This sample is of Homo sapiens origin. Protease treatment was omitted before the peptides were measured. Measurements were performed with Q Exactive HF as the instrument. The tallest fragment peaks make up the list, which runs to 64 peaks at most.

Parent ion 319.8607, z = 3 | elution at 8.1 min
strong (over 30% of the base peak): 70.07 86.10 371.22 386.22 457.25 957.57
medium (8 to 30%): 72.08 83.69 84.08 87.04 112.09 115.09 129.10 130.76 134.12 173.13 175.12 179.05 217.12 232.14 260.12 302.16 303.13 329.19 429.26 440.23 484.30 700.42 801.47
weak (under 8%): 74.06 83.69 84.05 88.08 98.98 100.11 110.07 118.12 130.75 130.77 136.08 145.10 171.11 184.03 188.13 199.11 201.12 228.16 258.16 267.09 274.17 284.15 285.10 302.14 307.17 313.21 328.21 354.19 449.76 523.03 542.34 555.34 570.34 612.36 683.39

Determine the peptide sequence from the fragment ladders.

Charge 3+ and m/z 319.8607 put the neutral mass of the precursor at 956.560 Da.

Stepping through the y ions from the C-terminus, beginning from water plus a proton (19.018):
y1 175.12: +156.10 = R
y2 232.14: +57.02 = G
y ion 700.42: +468.28 = unidentified residues
y ion 801.47: +101.05 = T
From the final y ion to the whole peptide (MH+): 156.10 = R

Starting from a proton (1.007), the b series reads from the N-terminus:
b2 258.16: +257.15 = a mass that would fit E + K, or R + T
b3 329.19: +71.03 = A
b4 386.22: +57.03 = G
b5 457.25: +71.03 = A
b6 570.34: +113.09 = L/I
How far from the last b ion to MH+ minus water? 369.22 = unidentified residues

b 570.34 plus y 232.14 differs from the neutral mass plus two protons by 156.09 = R

Answer: the peptide is RTAGAIRGR, with calculated mass 956.563 Da. The ladders do not distinguish L from I.

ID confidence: 99%
Peaks accounted for: 175.12 (y1), 232.14 (y2), 700.42 (y7), 801.47 (y8), 258.16 (b2), 329.19 (b3), 386.22 (b4), 457.25 (b5), 570.34 (b6), 371.22 (y3-17), 484.30 (y4-17), 555.34 (y5-17), 612.36 (y6-17), 683.39 (y7-17), 440.23 (b5-17), 429.26 (a5), 542.34 (a6), 957.57 (precursor), 74.06 (immonium T), 86.10 (immonium L/I), 112.09 (immonium R-17)